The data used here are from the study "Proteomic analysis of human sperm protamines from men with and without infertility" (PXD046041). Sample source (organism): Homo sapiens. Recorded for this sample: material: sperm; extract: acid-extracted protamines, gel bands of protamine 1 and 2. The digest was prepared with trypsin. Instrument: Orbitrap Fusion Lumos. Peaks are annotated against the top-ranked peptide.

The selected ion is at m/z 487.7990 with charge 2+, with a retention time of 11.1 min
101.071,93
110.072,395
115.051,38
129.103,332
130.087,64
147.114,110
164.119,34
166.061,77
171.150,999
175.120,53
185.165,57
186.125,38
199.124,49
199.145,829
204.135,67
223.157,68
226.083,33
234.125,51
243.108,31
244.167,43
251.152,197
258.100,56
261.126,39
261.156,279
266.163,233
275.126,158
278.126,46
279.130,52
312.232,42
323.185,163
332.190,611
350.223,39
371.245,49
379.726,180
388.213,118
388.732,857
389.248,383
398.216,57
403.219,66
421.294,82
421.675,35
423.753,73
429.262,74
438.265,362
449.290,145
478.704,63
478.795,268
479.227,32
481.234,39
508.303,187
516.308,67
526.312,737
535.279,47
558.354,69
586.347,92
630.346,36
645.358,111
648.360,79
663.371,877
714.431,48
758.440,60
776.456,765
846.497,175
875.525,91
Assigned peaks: 147.114 is y1 +K, 204.135 is y2 +G, 261.156 is y3 +G, 389.248 is y4 +K, 526.312 is y5 +H, 663.371 is y6 +H, 332.190 is y6++, 776.456 is y7 +I, 388.732 is y7++, 875.525 is y8 +V, 438.265 is y8++, 199.145 is b2 +VV, 312.232 is b3 +I, 449.290 is b4 +H, 586.347 is b5 +H, 129.103 is y1-H2O, 130.087 is y1-NH3, 186.125 is y2-H2O, 171.150 is a2, 421.294 is a4, 558.354 is a5, 478.795 is precursor-H2O++, 115.051 is internal GG, 223.157 is internal IH-CO, 251.152 is internal IH, 266.163 is internal HK, 275.126 is internal HH, 323.185 is internal HKG, 350.223 is internal VIH, 388.213 is internal IHH, 403.219 is internal HHK, 516.308 is internal IHHK, 110.072 is imm H
Best hit: VVIHHKGGK - very strong
Error: +1.3 ppm | Share of listed intensity explained: 82% | Bond coverage: 8 of 8 | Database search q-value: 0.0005 | Protein: Semenogelin-1 (SEMG1, P04279) | Observed mass: 973.583 Da | Residues whose order the peaks leave open: none